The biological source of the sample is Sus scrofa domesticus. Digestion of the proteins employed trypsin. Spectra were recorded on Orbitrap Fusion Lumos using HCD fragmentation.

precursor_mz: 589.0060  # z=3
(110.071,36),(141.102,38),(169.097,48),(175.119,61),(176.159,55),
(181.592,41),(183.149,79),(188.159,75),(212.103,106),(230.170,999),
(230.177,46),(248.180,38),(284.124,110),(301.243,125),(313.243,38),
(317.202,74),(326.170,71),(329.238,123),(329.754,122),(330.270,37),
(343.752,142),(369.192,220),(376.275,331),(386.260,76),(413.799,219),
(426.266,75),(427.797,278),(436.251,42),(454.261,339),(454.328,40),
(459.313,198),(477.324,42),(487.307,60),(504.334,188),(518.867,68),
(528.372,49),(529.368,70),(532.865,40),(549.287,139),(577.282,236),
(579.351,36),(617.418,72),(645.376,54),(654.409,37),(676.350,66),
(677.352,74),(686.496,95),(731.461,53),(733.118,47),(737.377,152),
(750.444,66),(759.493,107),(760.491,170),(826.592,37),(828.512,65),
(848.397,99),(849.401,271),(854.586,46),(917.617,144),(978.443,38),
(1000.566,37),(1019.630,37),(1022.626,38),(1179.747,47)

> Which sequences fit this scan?
[+229.1629]-SHPADLSPNIQK[+229.1629]
Reliability: confident, 99%

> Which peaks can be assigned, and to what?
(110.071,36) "immonium H",(141.102,38) "?",(169.097,48) "?",(175.119,61) "?",(176.159,55) "?",
(181.592,41) "?",(183.149,79) "?",(188.159,75) "?",(212.103,106) "?",(230.170,999) "cleaved tag",
(230.177,46) "?",(248.180,38) "?",(284.124,110) "int PAD",(301.243,125) "?",(313.243,38) "?",
(317.202,74) "b1",(326.170,71) "?",(329.238,123) "?",(329.754,122) "?",(330.270,37) "?",
(343.752,142) "?",(369.192,220) "b5^2",(376.275,331) "y1",(386.260,76) "?",(413.799,219) "?",
(426.266,75) "a2",(427.797,278) "?",(436.251,42) "b2-H2O",(454.261,339) "b2",(454.328,40) "?",
(459.313,198) "?",(477.324,42) "?",(487.307,60) "y2-NH3",(504.334,188) "y2",(518.867,68) "?",
(528.372,49) "?",(529.368,70) "?",(532.865,40) "?",(549.287,139) "?",(577.282,236) "?",
(579.351,36) "?",(617.418,72) "y3",(645.376,54) "?",(654.409,37) "?",(676.350,66) "?",
(677.352,74) "?",(686.496,95) "?",(731.461,53) "y4",(733.118,47) "?",(737.377,152) "b5",
(750.444,66) "?",(759.493,107) "?",(760.491,170) "?",(826.592,37) "?",(828.512,65) "y5",
(848.397,99) "?",(849.401,271) "?",(854.586,46) "?",(917.617,144) "?",(978.443,38) "?",
(1000.566,37) "?",(1019.630,37) "?",(1022.626,38) "?",(1179.747,47) "?"